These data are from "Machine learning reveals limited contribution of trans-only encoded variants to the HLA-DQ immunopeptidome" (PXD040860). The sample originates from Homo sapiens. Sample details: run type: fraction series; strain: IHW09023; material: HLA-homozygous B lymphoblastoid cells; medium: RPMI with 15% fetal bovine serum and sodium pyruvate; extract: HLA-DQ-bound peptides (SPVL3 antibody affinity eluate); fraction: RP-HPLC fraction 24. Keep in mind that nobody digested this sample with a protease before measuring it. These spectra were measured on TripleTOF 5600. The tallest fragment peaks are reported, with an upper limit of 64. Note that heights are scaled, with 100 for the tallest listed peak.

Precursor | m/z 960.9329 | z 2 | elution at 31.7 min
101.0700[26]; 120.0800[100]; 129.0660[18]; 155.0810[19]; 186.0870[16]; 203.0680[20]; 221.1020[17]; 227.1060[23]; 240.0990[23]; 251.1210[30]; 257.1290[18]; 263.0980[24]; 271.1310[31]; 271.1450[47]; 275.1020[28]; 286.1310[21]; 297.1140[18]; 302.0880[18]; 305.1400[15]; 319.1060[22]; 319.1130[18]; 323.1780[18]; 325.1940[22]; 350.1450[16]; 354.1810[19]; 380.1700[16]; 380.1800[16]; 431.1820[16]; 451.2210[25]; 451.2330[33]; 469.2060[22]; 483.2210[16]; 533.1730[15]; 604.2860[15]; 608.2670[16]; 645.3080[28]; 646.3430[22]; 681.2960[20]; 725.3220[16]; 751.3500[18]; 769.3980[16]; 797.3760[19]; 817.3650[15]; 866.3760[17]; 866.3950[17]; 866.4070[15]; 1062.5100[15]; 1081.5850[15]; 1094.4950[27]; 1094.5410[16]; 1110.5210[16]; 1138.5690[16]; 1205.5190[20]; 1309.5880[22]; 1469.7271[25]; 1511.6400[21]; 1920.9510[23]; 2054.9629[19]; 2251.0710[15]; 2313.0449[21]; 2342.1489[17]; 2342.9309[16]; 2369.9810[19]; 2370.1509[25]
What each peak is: 203.0680 b2 +SD, 533.1730 b5 +SQD, 1511.6400 b14, 101.0700 imm(Q), 120.0800 imm(F)
Leading candidate: SDSQDLGQHGLEEDFML
Conf.: low, 60%
Other possibilities: other (low, 40%)
Neutral mass: 1919.851 Da